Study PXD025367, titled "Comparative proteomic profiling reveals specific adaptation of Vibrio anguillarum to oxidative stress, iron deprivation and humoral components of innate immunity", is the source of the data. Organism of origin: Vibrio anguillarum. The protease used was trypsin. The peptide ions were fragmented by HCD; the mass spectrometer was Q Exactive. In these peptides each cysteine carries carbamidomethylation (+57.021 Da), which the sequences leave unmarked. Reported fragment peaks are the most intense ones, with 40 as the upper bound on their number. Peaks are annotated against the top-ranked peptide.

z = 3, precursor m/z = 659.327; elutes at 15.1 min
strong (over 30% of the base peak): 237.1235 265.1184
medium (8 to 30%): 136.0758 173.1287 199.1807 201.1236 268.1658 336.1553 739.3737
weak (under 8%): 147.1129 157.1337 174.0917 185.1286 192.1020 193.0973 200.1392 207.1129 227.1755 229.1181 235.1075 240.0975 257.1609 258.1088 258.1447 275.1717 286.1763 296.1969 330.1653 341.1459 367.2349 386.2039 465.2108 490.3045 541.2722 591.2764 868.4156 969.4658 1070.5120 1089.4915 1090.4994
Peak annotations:
| m/z | ion |
|---|---|
| 136.0758 | Imm-Y |
| 147.1129 | y1 |
| 157.1337 | int(AL-CO) |
| 173.1287 | int(TV-CO) |
| 185.1286 | int(AL) |
| 201.1236 | int(TV) |
| 207.1129 | int(YA-CO) |
| 229.1181 | int(VE) |
| 235.1075 | int(YA) |
| 237.1235 | a2 |
| 240.0975 | int(EQ-H2O) |
| 257.1609 | y2-H2O |
| 258.1088 | int(EQ) |
| 258.1447 | y2-NH3 |
| 265.1184 | b2 |
| 268.1658 | int(ALT-H2O) |
| 275.1717 | y2 |
| 286.1763 | int(ALT) |
| 330.1653 | int(TVE) |
| 336.1553 | b3 |
| 386.2039 | y3-H2O |
| 465.2108 | int(EPTH) |
| 541.2722 | y4 |
| 591.2764 | y10-NH3^2+ |
| 739.3737 | y6 |
| 868.4156 | y7 |
| 969.4658 | y8 |
| 1070.5120 | y9 |
Possible peptides:
1. TYALTVEQTTEPTHEQK (confidence 99%)
Mods: none | Formula: C85H134N22O32 | Calculated mass: 1974.9535 Da | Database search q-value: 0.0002 | Observed mass: 1974.959 Da | Order taken from the database: T1-Y2, L4-Q8, P12-T13, H14-E15